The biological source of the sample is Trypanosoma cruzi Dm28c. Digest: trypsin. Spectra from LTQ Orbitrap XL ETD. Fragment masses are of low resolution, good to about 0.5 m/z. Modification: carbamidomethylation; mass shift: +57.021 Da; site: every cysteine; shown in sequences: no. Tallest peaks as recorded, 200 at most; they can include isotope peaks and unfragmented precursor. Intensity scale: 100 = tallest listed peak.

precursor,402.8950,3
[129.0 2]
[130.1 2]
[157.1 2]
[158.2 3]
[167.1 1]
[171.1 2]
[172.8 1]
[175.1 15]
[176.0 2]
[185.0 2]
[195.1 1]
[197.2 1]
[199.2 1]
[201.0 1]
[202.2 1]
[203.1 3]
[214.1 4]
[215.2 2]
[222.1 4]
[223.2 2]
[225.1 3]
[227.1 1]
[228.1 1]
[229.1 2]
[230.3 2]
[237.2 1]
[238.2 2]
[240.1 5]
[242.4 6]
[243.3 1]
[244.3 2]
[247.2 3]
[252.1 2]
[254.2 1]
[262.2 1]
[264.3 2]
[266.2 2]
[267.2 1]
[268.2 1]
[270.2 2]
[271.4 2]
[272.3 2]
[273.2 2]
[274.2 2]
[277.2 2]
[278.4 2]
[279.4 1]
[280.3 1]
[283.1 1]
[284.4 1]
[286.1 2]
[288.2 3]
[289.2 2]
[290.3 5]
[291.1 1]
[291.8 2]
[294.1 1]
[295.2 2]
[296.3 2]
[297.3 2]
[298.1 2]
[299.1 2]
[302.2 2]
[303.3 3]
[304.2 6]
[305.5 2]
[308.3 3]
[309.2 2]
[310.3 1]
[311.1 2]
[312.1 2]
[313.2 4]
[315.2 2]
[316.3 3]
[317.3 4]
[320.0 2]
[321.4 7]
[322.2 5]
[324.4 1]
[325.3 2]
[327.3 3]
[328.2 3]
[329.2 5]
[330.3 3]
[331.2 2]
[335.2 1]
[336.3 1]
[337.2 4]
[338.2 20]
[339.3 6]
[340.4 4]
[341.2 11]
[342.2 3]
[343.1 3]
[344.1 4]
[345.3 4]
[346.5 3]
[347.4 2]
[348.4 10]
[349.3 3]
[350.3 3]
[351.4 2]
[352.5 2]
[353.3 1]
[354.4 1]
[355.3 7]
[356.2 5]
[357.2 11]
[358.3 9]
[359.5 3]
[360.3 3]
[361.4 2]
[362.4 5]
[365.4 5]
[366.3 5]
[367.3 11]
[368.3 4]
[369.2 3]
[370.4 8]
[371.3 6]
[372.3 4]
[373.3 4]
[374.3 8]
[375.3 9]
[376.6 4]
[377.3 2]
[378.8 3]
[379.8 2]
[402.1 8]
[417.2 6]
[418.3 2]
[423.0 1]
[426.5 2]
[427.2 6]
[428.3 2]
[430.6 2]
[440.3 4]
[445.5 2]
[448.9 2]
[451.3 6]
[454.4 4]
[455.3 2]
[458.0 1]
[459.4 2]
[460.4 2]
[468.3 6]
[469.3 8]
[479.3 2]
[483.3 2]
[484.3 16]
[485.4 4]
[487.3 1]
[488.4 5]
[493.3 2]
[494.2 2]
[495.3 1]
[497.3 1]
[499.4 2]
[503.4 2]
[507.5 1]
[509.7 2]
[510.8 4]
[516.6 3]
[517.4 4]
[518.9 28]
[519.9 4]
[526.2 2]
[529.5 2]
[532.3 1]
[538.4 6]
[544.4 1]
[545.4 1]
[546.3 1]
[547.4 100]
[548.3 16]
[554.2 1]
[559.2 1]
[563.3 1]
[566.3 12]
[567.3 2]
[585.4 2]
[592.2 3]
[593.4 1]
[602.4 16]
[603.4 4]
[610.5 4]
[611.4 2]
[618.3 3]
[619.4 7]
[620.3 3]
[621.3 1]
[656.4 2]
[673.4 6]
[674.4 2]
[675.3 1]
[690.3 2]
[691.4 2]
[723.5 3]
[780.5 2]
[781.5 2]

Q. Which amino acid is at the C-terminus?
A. That is arginine (R).

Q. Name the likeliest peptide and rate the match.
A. LGVRPSLGHDR
Certainty: confident
Other possibilities: none in contention

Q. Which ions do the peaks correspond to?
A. 171.1 (b2); 175.1 (y1); 427.2 (y3); 428.3 (y3 13C); 484.3 (y4); 485.4 (y4 13C); 518.9 (y9++); 547.4 (y10++); 610.5 (b6); 723.5 (b7); 780.5 (b8)

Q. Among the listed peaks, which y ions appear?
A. y1, y3, y4, y9 and y10.

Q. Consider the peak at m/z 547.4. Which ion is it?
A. m/z 547.4 is identified as y10++, representing the last 10 residues (GVRPSLGHDR), charge 2+.

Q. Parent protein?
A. N-acetylglucosamine-6-phosphate deacetylase-like protein (TCDM_01242, V5C012), residues 200 to 210.

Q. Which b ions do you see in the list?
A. b2, b6, b7 and b8.